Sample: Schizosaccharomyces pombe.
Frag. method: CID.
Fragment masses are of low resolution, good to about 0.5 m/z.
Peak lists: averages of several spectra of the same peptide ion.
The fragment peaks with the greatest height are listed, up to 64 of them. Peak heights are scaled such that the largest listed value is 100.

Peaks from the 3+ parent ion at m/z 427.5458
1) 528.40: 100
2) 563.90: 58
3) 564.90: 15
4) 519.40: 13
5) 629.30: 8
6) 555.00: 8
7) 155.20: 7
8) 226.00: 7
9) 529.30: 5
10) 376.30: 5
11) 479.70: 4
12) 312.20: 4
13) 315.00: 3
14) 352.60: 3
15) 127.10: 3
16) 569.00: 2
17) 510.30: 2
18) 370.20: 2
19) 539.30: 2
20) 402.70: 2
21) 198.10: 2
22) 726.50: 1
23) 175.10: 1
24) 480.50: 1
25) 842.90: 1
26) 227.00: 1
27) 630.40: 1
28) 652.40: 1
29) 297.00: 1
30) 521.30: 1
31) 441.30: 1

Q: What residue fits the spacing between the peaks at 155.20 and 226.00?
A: The gap amounts to 70.80; the matching residue is alanine (A) at residue mass 71.04.

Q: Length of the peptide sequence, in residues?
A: Residue count: 12.

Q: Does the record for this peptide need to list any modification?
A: No modification to report.

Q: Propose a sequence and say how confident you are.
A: GPAPDTLTSEHR
Assignment confidence: very strong

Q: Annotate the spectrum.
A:
ion	m/z
a(2)	127.10
b(2)	155.20
b(3)	226.00
y(2)	312.20
y(9)+++	352.60
y(10)+++	376.30
y(8)++	479.70
y(4)-H2O	510.30
y(9)-H2O++	519.40
y(9)++ or y(4)	528.40
b(6)	539.30
y(10)-H2O++	555.00
y(10)++	563.90
y(5)	629.30
y(5) 13C	630.40

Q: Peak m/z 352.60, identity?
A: m/z 352.60 represents y(9)+++, namely the last 9 residues (PDTLTSEHR), charge 3+.

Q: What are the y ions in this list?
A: y2, y5, y8, y9 and y10.

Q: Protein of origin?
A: Chromatin structure-remodeling complex subunit snf21 (snf21, Q9UTN6), residues 1052 to 1063.